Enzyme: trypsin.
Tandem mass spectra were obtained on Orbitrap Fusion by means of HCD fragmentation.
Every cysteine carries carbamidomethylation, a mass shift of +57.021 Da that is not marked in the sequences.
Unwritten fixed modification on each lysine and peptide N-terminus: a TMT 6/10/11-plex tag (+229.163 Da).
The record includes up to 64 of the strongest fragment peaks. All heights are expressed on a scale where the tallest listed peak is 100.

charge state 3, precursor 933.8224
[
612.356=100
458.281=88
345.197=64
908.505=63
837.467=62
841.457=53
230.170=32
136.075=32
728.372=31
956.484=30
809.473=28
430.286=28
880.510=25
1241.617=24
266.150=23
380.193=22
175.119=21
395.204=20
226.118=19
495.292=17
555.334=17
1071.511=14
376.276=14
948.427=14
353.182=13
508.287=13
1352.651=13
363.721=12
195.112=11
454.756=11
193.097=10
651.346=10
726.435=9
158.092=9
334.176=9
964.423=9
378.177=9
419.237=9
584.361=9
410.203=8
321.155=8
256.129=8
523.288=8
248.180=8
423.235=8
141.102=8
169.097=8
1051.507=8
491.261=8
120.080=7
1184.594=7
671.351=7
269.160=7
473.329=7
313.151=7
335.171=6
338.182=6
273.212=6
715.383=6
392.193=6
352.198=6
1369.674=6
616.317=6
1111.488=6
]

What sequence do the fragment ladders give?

The precursor is at m/z 933.8224, its charge is 3+, and its neutral mass is 2798.445 Da.

y-ion series, C-terminus onward, starting at 19.018 (water plus a proton):
y1 175.119: +156.101 = R
y2 338.182: +163.063 = Y
y3 395.204: +57.022 = G
y4 508.287: +113.083 = L/I
y5 671.351: +163.064 = Y
y6 728.372: +57.021 = G
y7 841.457: +113.085 = L/I
y8 956.484: +115.027 = D
y9 1071.511: +115.027 = D
y10 1184.594: +113.083 = L/I
y11 1241.617: +57.023 = G
y12 1369.674: +128.057 = Q
MH+ exceeds the last y ion by 1429.78, corresponding to a gap that this step does not resolve

For the b series, read from the N-terminus and start from a proton (1.007):
b1 345.197: +344.190 = D with the terminal +229.16
b2 458.281: +113.084 = L/I
b3 555.334: +97.053 = P
b4 612.356: +57.022 = G
b6 837.467: +225.111 = a gap that could be P + Q
b7 908.505: +71.038 = A

From b 908.505, y 1369.674 and the neutral mass: 522.28 = a gap that this step does not resolve

Partial sequence: DLPG<225.111>A<522.28>QGLDDLGYLGYR. Leu and Ile weigh the same, so both are written L.

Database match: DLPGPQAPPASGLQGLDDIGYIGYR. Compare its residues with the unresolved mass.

Gap 225.111 -> PQ (225.111)
Gap 522.28 -> PPASGL (522.280)
Its calculated mass is 2798.444 Da, and the precursor gives 2798.445.

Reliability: 0.99
Peak identities:
Y immonium	136.075
int. AP-CO	141.102
y1-NH3	158.092
int. AP	169.097
y1	175.119
int. PP	195.112
int. PQ	226.118
whole tag	230.170
int. PAS	256.129
int. APP	266.150
int. PASG	313.151
y2-NH3	321.155
int. IGY	334.176
y2	338.182
b1	345.197
int. PPAS	353.182
y3-NH3	378.177
int. PGPQ	380.193
y3	395.204
int. PPASG	410.203
a2	430.286
b2	458.281
y4-NH3	491.261
y4	508.287
int. PPASGL	523.288
b3	555.334
a4	584.361
b4	612.356
y5	671.351
y6	728.372
a6	809.473
b6	837.467
y7	841.457
a7	880.510
b7	908.505
y8	956.484
y9	1071.511
y10	1184.594
y11	1241.617
y12-NH3	1352.651
y12	1369.674